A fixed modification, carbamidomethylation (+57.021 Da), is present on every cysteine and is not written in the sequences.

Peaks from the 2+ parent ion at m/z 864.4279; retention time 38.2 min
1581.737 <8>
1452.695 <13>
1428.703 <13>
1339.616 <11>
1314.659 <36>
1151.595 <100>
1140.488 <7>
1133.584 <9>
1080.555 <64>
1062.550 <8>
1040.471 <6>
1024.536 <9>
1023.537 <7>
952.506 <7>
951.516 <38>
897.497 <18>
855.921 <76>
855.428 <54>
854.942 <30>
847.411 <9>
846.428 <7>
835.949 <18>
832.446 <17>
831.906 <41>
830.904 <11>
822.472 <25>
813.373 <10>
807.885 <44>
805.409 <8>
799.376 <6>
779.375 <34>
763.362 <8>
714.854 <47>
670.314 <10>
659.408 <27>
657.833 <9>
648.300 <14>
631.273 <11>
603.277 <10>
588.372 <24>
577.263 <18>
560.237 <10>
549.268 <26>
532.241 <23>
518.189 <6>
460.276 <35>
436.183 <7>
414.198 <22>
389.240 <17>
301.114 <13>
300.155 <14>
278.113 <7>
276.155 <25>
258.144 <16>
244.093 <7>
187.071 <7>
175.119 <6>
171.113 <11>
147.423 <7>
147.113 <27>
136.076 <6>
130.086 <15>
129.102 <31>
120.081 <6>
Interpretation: LGENYAEEYAKALEK
Confidence: 0.99
Mods: none
Calculated mass: 1726.8414 Da
Share of listed intensity explained: 79%
Bonds covered: 14 of 14
Neutral mass: 1726.841 Da
Residues the ladder does not order: none
Annotated peaks: y1-H2O 129.102; y1-NH3 130.086; imm. Y 136.076; y1 147.113; b2 171.113; int(GE) 187.071; int(EN) 244.093; y2-H2O 258.144; y2 276.155; int(NY) 278.113; b3 300.155; int(GEN) 301.114; y3 389.240; b4 414.198; y4 460.276; a5 549.268; b5-NH3 560.237; b5 577.263; y5 588.372; b6-NH3 631.273; b6 648.300; y11++ 657.833; y6 659.408; b12++ 670.314; y12++ 714.854; y13++ 779.375; y14-NH3++ 799.376; y14++ 807.885; y7 822.472; parent-H2O++ 855.428; parent-NH3++ 855.921; y8 951.516; y9-H2O 1062.550; y9 1080.555; y10-H2O 1133.584; b10 1140.488; y10 1151.595; y11 1314.659; b12 1339.616; y12 1428.703; b13 1452.695; b14 1581.737

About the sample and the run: The fragmentation method was HCD. Sample: chemically synthesised peptides.